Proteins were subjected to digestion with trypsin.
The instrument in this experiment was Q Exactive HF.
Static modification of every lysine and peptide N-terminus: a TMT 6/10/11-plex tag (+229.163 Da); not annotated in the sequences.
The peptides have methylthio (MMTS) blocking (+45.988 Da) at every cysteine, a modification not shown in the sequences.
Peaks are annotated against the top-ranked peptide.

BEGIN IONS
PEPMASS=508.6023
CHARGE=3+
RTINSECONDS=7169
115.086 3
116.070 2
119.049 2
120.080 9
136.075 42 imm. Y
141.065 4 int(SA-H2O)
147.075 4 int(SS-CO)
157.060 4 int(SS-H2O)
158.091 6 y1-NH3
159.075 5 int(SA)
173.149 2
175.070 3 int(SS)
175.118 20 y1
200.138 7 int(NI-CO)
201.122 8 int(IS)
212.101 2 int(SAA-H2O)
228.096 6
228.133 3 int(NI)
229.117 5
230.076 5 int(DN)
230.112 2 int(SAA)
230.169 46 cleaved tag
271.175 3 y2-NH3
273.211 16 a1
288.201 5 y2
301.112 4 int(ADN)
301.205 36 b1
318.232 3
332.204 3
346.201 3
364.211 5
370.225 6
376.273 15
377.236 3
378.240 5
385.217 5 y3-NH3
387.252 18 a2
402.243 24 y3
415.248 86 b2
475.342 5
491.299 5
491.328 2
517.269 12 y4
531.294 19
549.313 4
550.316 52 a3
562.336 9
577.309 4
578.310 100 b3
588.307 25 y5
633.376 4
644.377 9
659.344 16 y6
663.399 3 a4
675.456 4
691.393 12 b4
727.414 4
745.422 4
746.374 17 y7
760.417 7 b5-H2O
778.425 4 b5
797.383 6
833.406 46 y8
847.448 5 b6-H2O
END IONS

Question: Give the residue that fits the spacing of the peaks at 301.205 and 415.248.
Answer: Subtraction gives 114.043, which matches the residue mass of asparagine (N) (114.043).

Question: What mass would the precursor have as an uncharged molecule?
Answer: 1522.785 Da, where the mass equals 3 times (m/z − 1.00728).

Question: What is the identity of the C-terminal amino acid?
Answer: Arginine (R)

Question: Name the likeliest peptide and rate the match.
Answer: ANYISSAADNIR (0.99)

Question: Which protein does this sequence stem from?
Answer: Golgin subfamily A member 5 (Golga5, Q9QYE6, Mus musculus), residues 60 to 71 (not unique: other genes encoding it, 1).

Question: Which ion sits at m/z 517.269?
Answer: The identity of the m/z 517.269 peak is y4: the last 4 residues (DNIR), charge 1+.